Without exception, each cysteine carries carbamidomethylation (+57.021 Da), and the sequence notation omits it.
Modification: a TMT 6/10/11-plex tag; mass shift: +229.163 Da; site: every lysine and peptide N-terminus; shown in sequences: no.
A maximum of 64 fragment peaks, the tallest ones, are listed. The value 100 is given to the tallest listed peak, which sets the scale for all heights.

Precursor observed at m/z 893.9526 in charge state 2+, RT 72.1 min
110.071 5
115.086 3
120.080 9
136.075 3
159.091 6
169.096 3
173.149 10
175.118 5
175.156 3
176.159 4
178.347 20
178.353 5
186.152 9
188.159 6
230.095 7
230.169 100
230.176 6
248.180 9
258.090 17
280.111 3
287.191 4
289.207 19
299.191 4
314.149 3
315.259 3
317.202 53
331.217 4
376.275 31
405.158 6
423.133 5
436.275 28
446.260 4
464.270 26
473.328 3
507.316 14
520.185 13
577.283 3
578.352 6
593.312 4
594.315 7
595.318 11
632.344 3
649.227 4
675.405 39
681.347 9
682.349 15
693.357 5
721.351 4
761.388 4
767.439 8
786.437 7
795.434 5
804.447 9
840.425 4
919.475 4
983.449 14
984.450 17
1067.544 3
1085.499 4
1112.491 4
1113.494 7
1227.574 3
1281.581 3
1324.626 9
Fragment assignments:
376.275: y1 +K
507.316: y2 +M
578.352: y3 +A
675.405: y4 +P
804.447: y5 +E
919.475: y6 +D
317.202: b1 +S
464.270: b2 +F
721.351: b4 +PC
983.449: b6 +FD
1112.491: b7 +E
786.437: y5-H2O
446.260: b2-H2O
289.207: a1
436.275: a2
693.357: a4
169.096: internal-PA
230.095: internal-PC-CO
258.090: internal-PC
405.158: internal-FPC
423.133: internal-CFD
520.185: internal-PCFD
649.227: internal-PCFDE
120.080: immonium F
230.169: intact tag
984.450: b6 iso1
First choice: SFPCFDEPAMK (90%)
Elemental formula: C75[13C]8H125N15[15N]2O22S2 | Mass error: +4.0 ppm | Bond coverage: 9 of 10 | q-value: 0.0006 | Neutral mass: 1785.891 Da

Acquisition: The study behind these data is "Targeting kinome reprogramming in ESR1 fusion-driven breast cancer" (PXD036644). Species in the dataset: Homo sapiens and Mus musculus. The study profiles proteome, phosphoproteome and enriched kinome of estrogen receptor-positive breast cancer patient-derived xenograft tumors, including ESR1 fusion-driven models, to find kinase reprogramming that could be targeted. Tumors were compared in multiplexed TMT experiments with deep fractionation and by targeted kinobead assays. Conditions of this sample: material: patient-derived xenograft tumor; clinical group: ER-positive breast cancer; fraction: 05. The protease here was trypsin. Note that the data were acquired on LTQ Orbitrap with HCD fragmentation.